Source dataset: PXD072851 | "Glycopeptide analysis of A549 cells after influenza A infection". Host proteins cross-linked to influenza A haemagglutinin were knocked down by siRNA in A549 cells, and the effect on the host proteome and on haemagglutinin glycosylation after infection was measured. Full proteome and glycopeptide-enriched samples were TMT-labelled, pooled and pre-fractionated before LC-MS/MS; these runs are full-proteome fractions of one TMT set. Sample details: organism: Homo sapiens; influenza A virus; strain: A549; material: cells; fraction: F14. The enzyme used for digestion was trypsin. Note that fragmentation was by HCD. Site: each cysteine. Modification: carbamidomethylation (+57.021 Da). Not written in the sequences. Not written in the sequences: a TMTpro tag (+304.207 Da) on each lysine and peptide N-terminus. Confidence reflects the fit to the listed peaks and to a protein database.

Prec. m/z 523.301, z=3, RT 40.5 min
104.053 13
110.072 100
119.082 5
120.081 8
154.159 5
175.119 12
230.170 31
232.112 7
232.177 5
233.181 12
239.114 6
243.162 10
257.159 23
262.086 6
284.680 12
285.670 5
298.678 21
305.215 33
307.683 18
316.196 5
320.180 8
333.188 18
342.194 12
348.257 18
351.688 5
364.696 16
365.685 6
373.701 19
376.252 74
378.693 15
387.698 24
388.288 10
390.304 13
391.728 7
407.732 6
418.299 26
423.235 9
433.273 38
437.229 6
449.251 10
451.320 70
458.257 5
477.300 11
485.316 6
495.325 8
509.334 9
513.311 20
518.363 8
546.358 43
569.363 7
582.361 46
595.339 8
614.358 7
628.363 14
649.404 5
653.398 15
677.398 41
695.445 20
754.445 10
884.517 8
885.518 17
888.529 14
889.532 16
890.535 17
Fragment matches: y1 = 451.32, y2 = 582.36, y3 = 695.45, b1 = 376.25, b2 = 513.31, b2++ = 257.16, b3 = 614.36, b3++ = 307.68, b4++ = 387.70, b5++ = 437.23, b3-H2O++ = 298.68, b4-H2O++ = 378.69, a1 = 348.26, a2 = 485.32, internal HT = 239.11, internal TC = 262.09, imm. M = 104.05, imm. H = 110.07, intact tag = 305.22
Matches: {"AHTCVLMK": "90%"}
Calculated mass: 1566.8871 Da
Intensity explained: 48%
Source protein: E3 ubiquitin-protein ligase MYCBP2 (MYCBP2, O75592)
Taxon: Homo sapiens
Order taken from the database: none